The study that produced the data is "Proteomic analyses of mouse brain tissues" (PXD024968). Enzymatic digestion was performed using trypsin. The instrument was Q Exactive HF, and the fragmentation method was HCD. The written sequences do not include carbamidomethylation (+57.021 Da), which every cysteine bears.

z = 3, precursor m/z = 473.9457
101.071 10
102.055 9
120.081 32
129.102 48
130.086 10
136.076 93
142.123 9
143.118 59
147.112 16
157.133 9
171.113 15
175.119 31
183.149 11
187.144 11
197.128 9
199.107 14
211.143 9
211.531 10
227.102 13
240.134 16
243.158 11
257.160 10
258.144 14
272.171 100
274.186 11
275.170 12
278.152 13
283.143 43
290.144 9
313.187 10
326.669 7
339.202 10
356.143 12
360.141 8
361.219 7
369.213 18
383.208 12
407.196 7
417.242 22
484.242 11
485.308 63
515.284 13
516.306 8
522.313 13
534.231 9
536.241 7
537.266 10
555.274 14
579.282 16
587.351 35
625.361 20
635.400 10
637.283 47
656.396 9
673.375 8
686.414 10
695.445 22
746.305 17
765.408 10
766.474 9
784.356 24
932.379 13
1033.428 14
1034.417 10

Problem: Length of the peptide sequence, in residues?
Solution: 13 amino acid residues.

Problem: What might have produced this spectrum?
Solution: AVPEEKAPLPIQK
Match confidence: confident

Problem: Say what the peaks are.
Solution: immonium Q 101.071, immonium E 102.055, y1-H2O 129.102, y1-NH3 130.086, a2 143.118, y1 147.112, b2 171.113, y4(2+) 243.158, y2-H2O 257.160, y2-NH3 258.144, y2 275.170, PIQ internal 339.202, PEE internal 356.143, y11(3+) 417.242, PEEK internal 484.242, y4 485.308, PEEKA internal 555.274, y11(2+) 625.361, y6 695.445, y7 766.474
Probably mixed in: YFTEEMK (2+), giving y2 278.152, y3 407.196, y4 536.241, y5 637.283, y6 784.356